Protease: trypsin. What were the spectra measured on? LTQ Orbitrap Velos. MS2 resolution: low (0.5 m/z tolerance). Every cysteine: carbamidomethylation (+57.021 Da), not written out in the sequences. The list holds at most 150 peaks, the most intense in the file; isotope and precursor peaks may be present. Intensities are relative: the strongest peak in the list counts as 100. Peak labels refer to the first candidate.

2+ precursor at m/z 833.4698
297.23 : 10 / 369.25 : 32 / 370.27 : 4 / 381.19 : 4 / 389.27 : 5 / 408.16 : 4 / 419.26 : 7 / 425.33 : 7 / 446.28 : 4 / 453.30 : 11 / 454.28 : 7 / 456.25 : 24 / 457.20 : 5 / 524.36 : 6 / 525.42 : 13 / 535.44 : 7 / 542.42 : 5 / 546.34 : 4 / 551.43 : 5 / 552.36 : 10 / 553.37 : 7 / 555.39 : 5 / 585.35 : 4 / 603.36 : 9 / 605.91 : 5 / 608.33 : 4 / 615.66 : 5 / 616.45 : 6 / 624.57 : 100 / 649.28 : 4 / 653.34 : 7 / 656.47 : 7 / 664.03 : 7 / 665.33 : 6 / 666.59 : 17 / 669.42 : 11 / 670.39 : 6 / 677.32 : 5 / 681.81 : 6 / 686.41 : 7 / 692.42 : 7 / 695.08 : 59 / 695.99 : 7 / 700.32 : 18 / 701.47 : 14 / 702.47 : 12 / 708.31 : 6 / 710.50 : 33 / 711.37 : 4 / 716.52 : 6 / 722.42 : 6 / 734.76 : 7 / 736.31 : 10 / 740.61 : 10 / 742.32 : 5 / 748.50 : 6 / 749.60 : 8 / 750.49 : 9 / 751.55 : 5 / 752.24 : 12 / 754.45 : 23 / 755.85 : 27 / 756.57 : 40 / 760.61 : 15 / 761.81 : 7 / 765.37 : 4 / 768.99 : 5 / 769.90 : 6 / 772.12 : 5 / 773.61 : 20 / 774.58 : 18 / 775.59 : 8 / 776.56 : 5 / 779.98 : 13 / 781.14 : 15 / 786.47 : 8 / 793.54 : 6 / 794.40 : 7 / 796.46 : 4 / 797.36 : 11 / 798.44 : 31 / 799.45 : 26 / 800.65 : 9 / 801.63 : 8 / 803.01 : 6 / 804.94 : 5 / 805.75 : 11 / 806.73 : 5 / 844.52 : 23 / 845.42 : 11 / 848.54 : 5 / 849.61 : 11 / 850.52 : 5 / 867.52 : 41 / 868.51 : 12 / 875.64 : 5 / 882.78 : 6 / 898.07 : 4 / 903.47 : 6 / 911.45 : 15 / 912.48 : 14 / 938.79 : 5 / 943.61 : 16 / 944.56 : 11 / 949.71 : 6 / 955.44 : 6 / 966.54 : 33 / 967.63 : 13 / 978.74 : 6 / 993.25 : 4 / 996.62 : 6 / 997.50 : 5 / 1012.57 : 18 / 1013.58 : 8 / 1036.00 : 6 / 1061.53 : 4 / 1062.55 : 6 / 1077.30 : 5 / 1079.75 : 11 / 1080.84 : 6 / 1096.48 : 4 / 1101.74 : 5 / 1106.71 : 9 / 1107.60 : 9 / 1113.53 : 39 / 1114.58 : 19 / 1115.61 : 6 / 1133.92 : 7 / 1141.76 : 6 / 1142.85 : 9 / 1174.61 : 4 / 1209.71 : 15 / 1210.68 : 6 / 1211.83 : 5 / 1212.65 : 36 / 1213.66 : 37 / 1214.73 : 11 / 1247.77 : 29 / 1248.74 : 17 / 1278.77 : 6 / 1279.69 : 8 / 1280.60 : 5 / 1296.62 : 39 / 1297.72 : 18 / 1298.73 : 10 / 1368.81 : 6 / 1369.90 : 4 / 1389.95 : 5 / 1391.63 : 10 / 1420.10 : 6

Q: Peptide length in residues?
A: The peptide has 15 residues.

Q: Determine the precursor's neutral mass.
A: It comes to 1664.925 Da, via (m/z − 1.00728) × 2.

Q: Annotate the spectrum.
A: y4 (525.42), y6 (754.45), y7 (867.52), y8 (966.54), y9 (1079.75), y11 (1247.77), y11++ (624.57), y13++ (710.50), b4 (419.26), b7 (700.32), b13 (1391.63), y7 13C (868.51), y8 13C (967.63), y9 13C (1080.84), y11 13C (1248.74)

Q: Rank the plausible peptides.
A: FVGDPALVLNDIHKK
Certainty: firm

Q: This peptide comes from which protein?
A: Dystroglycan 1 (DAG1, Q14118), residues 612 to 626.

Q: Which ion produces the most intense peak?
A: For m/z 624.57, the assignment is y11++: the last 11 residues (PALVLNDIHKK), charge 2+.

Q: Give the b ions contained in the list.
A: b4, b7 and b13.